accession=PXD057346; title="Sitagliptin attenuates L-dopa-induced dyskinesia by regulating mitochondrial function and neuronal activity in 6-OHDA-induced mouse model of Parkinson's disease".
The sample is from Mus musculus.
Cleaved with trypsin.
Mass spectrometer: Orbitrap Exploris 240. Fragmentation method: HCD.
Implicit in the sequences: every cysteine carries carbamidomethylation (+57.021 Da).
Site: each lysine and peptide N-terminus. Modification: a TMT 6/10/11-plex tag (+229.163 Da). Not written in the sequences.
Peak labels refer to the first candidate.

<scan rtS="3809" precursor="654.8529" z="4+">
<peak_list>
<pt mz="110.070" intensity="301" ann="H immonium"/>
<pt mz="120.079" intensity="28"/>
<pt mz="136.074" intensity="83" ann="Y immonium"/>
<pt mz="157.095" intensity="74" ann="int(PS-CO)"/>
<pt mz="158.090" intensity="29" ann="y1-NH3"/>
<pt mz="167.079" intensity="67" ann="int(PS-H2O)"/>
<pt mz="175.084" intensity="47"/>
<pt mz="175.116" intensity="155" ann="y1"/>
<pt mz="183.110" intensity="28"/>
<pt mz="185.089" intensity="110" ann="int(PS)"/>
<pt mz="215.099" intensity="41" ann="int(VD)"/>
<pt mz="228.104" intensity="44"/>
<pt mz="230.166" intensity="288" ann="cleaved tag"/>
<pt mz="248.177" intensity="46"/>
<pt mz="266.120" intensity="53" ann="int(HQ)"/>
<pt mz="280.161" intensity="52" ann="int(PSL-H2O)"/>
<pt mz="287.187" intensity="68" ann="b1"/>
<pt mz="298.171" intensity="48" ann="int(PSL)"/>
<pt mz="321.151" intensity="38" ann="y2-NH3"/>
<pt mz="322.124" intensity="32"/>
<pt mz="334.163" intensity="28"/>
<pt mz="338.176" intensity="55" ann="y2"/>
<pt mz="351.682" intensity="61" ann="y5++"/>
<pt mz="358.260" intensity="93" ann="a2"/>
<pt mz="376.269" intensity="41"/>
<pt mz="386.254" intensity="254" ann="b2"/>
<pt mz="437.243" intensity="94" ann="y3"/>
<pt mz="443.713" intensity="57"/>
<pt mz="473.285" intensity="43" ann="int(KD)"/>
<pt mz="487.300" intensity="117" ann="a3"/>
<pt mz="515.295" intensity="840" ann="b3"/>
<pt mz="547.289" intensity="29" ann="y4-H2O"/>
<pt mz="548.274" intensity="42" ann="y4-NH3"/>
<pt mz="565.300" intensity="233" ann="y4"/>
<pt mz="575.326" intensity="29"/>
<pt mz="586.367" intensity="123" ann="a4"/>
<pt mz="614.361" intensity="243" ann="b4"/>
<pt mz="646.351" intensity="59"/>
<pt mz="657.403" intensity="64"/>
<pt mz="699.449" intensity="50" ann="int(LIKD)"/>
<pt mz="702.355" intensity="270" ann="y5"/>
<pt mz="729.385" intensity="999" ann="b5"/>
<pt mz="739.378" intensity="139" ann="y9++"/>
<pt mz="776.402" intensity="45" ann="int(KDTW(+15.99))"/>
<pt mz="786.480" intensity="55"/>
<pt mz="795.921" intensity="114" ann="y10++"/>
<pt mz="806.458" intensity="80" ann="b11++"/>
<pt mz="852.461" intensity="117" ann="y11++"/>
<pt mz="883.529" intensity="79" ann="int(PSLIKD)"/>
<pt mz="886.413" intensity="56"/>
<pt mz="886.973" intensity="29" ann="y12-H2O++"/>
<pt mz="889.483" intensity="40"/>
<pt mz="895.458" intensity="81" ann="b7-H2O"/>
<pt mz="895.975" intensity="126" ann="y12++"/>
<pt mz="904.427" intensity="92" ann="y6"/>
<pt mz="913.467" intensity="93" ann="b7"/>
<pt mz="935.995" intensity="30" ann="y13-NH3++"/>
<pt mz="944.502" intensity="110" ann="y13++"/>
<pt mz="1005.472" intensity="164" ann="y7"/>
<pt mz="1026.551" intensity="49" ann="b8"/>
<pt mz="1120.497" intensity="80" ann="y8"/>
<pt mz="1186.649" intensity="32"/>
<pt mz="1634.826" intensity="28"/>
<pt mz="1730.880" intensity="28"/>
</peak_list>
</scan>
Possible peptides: {"GVEVDPSLIKDTW(+15.99)HQVYR": 0.90}
Mods: oxidation on W13
Elemental formula: C113[13C]8H188N28[15N]2O34
Calculated monoisotopic mass: 2615.4113 Da
Matched intensity: 90%
Cleavages seen: 17 of 17
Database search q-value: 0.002